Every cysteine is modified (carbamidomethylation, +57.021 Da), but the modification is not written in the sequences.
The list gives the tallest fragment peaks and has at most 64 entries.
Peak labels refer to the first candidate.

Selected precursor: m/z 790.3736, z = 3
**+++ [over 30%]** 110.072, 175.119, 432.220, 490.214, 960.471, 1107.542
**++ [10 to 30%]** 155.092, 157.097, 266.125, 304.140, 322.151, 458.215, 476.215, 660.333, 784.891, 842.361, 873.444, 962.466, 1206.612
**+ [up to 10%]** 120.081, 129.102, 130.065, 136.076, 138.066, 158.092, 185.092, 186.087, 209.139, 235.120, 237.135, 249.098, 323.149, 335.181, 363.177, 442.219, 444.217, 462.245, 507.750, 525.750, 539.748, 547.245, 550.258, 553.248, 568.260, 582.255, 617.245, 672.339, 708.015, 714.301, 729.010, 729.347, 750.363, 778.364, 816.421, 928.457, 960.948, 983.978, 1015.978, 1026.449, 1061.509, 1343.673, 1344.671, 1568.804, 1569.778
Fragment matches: 175.119: y1+ | 432.220: y4+ | 547.245: y5+ | 660.333: y6+ | 816.421: y8+ | 873.444: y9+ | 960.471: y10+ | 1107.542: y11+ | 1206.612: y12+ | 1343.673: y13+ | 672.339: y13++ | 784.891: y16++ | 729.010: y21+++ | 185.092: b2+ | 322.151: b3+ | 1026.449: b10+ | 582.255: b11++ | 158.092: y1-NH3+ | 1015.978: y20-NH3++ | 304.140: b3-H2O+ | 960.948: b19-NH3++ | 157.097: a2+ | 186.087: int(QG) | 209.139: int(HV-CO) | 235.120: int(PH) | 237.135: int(HV) | 266.125: int(HQ) | 323.149: int(HQG) | 363.177: int(PHQ) | 462.245: int(PGAHV) | 714.301: int(PHQGFM[Oxidation]) | 110.072: Imm-H | 120.081: Imm-F | 729.347: y21+++ isotope | 1344.671: y13+ isotope
Peptide call: SPHQGFM[Oxidation]PGAHVFSGGVLDAADR - high, 99%
PTMs: oxidation on M7
Calculated monoisotopic mass: 2368.1019 Da
Precursor mass error: -1.2 ppm
Source protein: Acyl-coenzyme A diphosphatase NUDT19 (NUDT19, A8MXV4)
Neutral mass: 2368.099 Da
Order not fixed by the main ion series: S1-P2, Q4-M7, P8-A10, G16-V17, A20-D22

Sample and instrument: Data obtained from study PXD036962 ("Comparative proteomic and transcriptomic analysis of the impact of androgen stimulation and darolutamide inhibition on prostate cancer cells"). organism=Homo sapiens. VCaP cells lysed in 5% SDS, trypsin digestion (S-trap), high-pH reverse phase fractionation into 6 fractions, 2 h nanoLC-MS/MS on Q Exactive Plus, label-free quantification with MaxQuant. Sample details: strain: VCaP; material: prostate cancer cell line. Peptides were generated by digestion with trypsin. The mass spectrometer used was Q Exactive Plus, with HCD as the fragmentation method.